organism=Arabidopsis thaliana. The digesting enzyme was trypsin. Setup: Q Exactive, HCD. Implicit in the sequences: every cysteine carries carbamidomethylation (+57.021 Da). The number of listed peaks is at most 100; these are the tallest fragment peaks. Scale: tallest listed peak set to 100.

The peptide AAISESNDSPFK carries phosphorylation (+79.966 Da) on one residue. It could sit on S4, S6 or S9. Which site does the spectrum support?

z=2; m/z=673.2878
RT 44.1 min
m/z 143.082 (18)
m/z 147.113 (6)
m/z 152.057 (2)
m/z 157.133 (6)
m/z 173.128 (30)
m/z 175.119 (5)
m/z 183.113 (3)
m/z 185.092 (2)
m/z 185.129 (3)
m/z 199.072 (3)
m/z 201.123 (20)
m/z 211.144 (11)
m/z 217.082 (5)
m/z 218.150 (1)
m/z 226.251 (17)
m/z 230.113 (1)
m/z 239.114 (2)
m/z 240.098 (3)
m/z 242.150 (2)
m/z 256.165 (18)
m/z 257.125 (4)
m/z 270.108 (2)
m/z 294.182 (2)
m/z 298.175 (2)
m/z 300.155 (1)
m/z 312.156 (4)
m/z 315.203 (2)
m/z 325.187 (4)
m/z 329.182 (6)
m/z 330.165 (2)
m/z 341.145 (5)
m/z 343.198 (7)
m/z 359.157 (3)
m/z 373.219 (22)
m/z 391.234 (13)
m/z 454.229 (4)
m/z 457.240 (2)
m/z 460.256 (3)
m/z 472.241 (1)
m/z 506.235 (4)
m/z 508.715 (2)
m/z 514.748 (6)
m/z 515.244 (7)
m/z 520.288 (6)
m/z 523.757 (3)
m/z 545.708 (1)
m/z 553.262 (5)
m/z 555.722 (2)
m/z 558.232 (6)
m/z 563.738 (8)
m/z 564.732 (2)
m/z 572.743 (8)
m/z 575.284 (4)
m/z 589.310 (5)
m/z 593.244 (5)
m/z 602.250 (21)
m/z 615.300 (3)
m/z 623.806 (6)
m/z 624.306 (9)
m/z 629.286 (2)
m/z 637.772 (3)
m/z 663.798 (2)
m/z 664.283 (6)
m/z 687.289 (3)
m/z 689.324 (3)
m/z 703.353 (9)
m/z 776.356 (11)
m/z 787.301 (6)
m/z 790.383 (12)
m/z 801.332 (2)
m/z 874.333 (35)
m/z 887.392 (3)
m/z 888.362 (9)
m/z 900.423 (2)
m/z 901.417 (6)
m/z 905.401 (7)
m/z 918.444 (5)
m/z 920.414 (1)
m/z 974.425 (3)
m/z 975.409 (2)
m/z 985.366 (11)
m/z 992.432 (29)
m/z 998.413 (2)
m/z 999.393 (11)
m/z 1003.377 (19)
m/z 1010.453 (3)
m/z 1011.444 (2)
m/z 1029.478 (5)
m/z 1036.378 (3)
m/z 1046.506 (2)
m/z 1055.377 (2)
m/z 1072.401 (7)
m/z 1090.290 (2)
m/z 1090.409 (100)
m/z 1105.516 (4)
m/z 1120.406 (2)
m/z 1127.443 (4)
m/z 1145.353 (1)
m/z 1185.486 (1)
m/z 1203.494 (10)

The site of modification is S9; the peptide is AAISESNDS(ph)PFK. What is seen for y4 at 558.232 and y6 at 787.301 fits S9 and does not fit S6. S9 fits b4 at 343.198, y7 at 874.333 and y8 at 1003.377; the alternative, S4, fails to.

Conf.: high, 99%
What each peak is: {"y9": 1090.41, "y7": 874.33, "internal-IS-CO": 173.13, "y9-H3PO4": 992.43, "y10^2+": 602.25, "internal-IS": 201.12, "y8": 1003.38, "b2": 143.08, "b3": 256.17, "y3": 391.23, "y8-H2O": 985.37, "y7-H3PO4": 776.36, "y10": 1203.49, "b4": 343.20, "y9-H2O": 1072.40, "y8-H3PO4": 905.40, "y6": 787.30, "internal-AI-CO": 157.13, "y1": 147.11, "y4": 558.23, "precursor-H2O^2+": 664.28, "y10-H2O^2+": 593.24, "internal-SE": 217.08, "y10-H3PO4^2+": 553.26, "b4-H2O": 325.19, "y5-H3PO4": 575.28, "y10-H3PO4": 1105.52, "b5-H2O": 454.23, "internal-ISE-H2O": 312.16, "internal-AI": 185.13, "y11^2+": 637.77, "internal-SE-H2O": 199.07, "y4-H3PO4": 460.26, "internal-IS-H2O": 183.11, "y6-H3PO4": 689.32, "y2": 294.18, "a4": 315.20, "internal-ISE": 330.17, "b5": 472.24, "y9^2+": 545.71, "y10-H2O": 1185.49}